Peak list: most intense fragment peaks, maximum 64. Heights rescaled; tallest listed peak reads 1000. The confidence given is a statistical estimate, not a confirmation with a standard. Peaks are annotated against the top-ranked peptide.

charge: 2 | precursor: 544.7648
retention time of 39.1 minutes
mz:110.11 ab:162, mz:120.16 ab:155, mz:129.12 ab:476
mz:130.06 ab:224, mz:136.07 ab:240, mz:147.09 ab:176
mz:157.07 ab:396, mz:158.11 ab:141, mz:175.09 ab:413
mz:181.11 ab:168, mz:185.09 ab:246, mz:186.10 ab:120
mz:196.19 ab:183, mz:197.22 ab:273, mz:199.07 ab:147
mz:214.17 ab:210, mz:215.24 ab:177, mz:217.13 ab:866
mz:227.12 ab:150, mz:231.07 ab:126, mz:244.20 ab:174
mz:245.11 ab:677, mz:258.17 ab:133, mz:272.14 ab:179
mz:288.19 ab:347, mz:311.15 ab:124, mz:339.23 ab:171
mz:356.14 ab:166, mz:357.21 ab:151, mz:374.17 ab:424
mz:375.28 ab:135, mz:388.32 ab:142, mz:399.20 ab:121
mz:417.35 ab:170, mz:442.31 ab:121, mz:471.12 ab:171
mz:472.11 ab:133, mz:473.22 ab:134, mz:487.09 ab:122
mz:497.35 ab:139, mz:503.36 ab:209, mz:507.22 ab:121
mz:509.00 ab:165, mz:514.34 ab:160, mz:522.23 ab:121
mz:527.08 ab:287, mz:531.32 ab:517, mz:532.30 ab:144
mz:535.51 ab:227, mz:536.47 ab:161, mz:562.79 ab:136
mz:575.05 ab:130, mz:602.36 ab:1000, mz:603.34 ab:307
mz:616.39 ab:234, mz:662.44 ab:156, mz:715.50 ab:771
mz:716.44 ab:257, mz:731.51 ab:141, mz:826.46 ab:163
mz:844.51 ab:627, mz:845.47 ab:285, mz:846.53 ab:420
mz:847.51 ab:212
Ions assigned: 175.09: y1 +R; 288.19: y2 +L; 417.35: y3 +E; 531.32: y4 +N; 602.36: y5 +A; 715.50: y6 +L; 844.51: y7 +E; 245.11: b2 +DE; 374.17: b3 +E; 157.07: y1-H2O; 514.34: y4-NH3; 826.46: y7-H2O; 227.12: b2-H2O; 356.14: b3-H2O; 217.13: a2; 375.28: b3 isotope; 532.30: y4 isotope; 603.34: y5 isotope; 716.44: y6 isotope; 845.47: y7 isotope
Candidates:
* DEELANELR | 0.99
PTMs: none
Precursor mass error: +0.4 ppm
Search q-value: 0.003
Source protein: Zinc fingers and homeoboxes protein 3 (Zhx3, Q8C0Q2)
Protein's organism: Mus musculus
Observed mass: 1087.515 Da

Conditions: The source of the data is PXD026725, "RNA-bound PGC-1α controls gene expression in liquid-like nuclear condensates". This sample is of Mus musculus origin. Enzyme: trypsin. Fragment m/z values are accurate only to about 0.5.